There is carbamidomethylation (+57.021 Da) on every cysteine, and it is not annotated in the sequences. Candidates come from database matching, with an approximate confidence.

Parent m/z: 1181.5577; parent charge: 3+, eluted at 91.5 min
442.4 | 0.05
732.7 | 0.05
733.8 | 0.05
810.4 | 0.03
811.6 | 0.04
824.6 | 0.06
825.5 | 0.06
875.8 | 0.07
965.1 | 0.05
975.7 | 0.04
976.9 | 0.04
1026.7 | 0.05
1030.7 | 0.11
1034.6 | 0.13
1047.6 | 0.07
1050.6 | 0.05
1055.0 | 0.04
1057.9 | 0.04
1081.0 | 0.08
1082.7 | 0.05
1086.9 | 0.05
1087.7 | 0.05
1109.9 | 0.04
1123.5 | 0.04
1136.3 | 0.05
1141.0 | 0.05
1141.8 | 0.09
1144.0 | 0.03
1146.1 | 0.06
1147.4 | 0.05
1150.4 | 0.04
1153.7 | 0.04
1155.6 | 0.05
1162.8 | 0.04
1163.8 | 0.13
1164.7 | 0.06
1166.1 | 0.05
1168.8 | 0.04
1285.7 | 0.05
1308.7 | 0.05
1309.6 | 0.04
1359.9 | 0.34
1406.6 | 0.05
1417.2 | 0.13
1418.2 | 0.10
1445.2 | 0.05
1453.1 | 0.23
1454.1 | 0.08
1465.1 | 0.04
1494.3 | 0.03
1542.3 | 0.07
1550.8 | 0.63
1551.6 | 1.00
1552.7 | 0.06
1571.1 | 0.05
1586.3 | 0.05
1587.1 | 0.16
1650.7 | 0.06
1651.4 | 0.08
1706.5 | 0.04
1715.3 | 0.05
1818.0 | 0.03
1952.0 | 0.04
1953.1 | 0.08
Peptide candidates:
  IEGAAPVADPVVNTN(deam)YDHLGTVYDCYNTLFGR: very low
  IEGAAPVADPVVNTNYDHLGTVYDCYN(deam)TLFGR: very low
  IEGAAPVADPVVN(deam)TNYDHLGTVYDCYNTLFGR: very low
  IEGAAPVADPVVNTNYDHLGTVYDCYNTLFGR picked at isotope +1: very low
Measured neutral mass: 3541.651 Da
Peak identities (top candidate):
y8 1030.7
y10 1308.7
y17 2+ 1047.6
y19 2+ 1155.6
y23 2+ 1359.9
y25 2+ 1453.1
y27 2+ 1551.6
y27 3+ 1034.6
y28 2+ 1587.1
y30 2+ 1650.7
y31 2+ 1715.3
b5 442.4
y10 isotope 1309.6

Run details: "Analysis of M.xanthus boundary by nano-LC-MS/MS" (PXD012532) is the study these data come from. The sample was prepared from Myxococcus xanthus DK 1622. Recorded for this sample: strain: DK1622; material: colony cells from interaction zone; medium: CTT agar (1.5%); pairing: wild type with wild type (non-boundary); genotype: wild type. The sample was digested using trypsin. Fragment spectra were generated by CID and measured on LTQ Orbitrap Velos. Expect fragment mass errors of up to 0.5 m/z.